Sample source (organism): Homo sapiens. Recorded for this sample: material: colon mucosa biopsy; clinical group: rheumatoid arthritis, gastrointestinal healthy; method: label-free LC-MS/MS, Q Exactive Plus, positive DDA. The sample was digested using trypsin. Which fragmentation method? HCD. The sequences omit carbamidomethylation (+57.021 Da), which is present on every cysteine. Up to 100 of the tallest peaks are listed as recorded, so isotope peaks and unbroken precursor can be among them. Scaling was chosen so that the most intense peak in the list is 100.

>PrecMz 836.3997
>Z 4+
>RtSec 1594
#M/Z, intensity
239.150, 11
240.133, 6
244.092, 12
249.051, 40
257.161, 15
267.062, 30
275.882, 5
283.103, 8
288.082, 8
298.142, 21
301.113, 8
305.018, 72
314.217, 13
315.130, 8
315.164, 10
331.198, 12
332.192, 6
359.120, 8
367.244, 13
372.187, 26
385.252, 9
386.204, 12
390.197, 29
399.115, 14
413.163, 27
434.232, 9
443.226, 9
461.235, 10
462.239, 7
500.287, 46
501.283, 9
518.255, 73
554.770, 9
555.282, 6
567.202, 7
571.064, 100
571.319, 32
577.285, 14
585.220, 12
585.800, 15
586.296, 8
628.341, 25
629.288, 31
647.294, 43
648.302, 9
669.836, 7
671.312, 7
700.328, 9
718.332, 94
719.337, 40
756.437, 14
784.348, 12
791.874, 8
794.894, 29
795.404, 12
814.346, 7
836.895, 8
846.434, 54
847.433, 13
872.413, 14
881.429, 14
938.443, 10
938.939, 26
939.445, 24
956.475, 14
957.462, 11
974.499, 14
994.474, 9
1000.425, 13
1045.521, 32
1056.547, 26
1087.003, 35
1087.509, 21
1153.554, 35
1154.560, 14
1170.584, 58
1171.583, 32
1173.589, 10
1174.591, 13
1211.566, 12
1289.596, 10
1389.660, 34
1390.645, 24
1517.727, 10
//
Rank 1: KGKADAGKEGNNPAEN(deam)GDAKTDQAQKAEGAGDAK, 98%
Mods: deamidation on N16; Share of listed intensity explained: 68%; Backbone bonds with an ion: 23 of 33; Source protein: Non-histone chromosomal protein HMG-17 (HMGN2, P05204); Protein positions: 57-90; Organism: Homo sapiens; Measured neutral mass: 3341.570 Da; Order not shown by the fragments: K1-K3, E9-N11, P13-A14, G17-D18, T21-D22, G31-K34
Assigned peaks: internal-DQ = 244.092 | internal-QK = 257.161 | internal-EGN-18 = 283.103 | internal-N(deam)GD = 288.082 | internal-EGN = 301.113 | b3 = 314.217 | internal-DQA = 315.130 | y3-18 = 315.164 | internal-N(deam)GDA = 359.120 | b4-18 = 367.244 | y4-18 = 372.187 | b4 = 385.252 | internal-KADA = 386.204 | y4 = 390.197 | internal-PAEN(deam) = 413.163 | b9-18^2 = 434.232 | y5-18 = 443.226 | y5 = 461.235 | b5 = 500.287 | y6 = 518.255 | b6 = 571.319 | b12-17^2 = 577.285 | b12^2 = 585.800 | b7 = 628.341 | y7-18 = 629.288 | y7 = 647.294 | y7+i = 648.302 | b14^2 = 669.836 | y8-18 = 700.328 | y8 = 718.332 | y8+i = 719.337 | b8 = 756.437 | b16^2 = 791.874 | y16^2 = 794.894 | y9 = 846.434 | y9+i = 847.433 | y18-17^2 = 872.413 | y19^2 = 938.443 | y10-18 = 956.475 | y10-17 = 957.462 | y10 = 974.499 | y11 = 1045.521 | b11 = 1056.547 | y22^2 = 1087.003 | y22^2+i = 1087.509 | b12-17 = 1153.554 | b12-17+i = 1154.560 | b12 = 1170.584 | b12+i = 1171.583 | y12 = 1173.589 | y12+i = 1174.591 | y14 = 1389.660 | y15 = 1517.727